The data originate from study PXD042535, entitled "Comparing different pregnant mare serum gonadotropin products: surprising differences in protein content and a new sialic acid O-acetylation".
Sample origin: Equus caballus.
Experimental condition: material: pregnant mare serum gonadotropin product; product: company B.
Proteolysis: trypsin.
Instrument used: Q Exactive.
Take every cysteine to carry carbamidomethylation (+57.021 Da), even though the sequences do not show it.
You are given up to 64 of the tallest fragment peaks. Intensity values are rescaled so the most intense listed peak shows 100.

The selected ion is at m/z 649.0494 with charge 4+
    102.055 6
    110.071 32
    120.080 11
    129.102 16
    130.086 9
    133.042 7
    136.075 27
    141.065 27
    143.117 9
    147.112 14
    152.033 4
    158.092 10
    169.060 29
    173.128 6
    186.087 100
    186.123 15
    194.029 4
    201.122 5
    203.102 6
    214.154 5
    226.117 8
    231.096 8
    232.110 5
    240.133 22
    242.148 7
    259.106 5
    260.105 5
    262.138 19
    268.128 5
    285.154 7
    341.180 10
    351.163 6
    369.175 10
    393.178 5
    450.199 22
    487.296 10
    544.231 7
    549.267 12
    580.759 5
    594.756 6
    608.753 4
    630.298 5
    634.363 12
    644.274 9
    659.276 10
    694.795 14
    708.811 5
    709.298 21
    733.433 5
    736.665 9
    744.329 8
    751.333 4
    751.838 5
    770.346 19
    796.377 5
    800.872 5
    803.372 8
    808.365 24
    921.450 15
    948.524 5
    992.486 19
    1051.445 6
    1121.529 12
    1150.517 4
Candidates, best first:
1. ANVTEEQMREFHEAIVCVGMDK (very high, 99%)
Mods: only the fixed ones
Elemental formula: C108H173N31O37S3
Calculated mass: 2592.1771 Da
Intensity explained: 63%
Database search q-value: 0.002
Taxon: Equus caballus
Observed mass: 2592.168 Da
Annotation: b2+ 186.087, immonium H 110.071, b2-NH3+ 169.060, y7+ 808.365, y4+ 450.199, y6+ 709.298, y9+ 992.486, y2+ 262.138, y19+++ 770.346, y1-H2O+ 129.102, y8+ 921.450, y1+ 147.112, y5+ 549.267, y10+ 1121.529, immonium F 120.080, b4-NH3+ 369.175, a2+ 158.092, y18+++ 736.665, y1-NH3+ 130.086, y20+++ 803.372, TE internal 231.096, immonium C(cam) 133.042, b3+ 285.154, TE-CO internal 203.102, immonium E 102.055, VT-CO internal 173.128, QM-CO internal 232.110, VT internal 201.122, QM internal 260.105, b3-NH3+ 268.128, y3+ 393.178